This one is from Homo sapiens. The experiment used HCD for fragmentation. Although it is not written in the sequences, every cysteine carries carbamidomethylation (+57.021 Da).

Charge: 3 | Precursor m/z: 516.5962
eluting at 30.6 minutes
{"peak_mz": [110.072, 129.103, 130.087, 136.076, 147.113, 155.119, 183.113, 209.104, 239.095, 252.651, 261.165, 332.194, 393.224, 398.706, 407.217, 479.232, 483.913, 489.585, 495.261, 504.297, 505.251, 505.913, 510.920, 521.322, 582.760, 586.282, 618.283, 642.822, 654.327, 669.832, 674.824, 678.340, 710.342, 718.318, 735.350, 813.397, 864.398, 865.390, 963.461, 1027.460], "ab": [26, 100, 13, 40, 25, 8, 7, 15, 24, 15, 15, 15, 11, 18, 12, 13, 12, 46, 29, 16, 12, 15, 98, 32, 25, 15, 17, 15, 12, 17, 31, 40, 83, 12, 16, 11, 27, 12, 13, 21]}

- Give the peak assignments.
  imm H (110.072), y1-H2O+ (129.103), y1-NH3+ (130.087), imm Y (136.076), y1+ (147.113), b2-NH3+ (183.113), int. AH (209.104), b5-NH3++ (252.651), b5++ (261.165), y3+ (332.194), int. AIAH (393.224), b7-NH3++ (398.706), b7++ (407.217), y4+ (479.232), parent-CH4SO+++ (495.261), b5-NH3+ (504.297), parent-NH3+++ (510.920), b5+ (521.322), y9++ (582.760), y10-CH4SO++ (586.282), y10++ (618.283), y11-CH4SO++ (642.822), y11++ (674.824), y12-CH4SO++ (678.340), y12++ (710.342), y6-NH3+ (718.318), y6+ (735.350), y7+ (864.398), y8-CH4SO+ (963.461), y8+ (1027.460)

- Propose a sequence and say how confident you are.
  1. KAIAHYEQQM[Oxidation]GQK 99%

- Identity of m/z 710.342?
  Peak m/z 710.342 -> y12++: the last 12 residues (AIAHYEQQMGQK), charge 2+.

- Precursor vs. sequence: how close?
  Expected m/z 516.5927; deviation +6.8 ppm.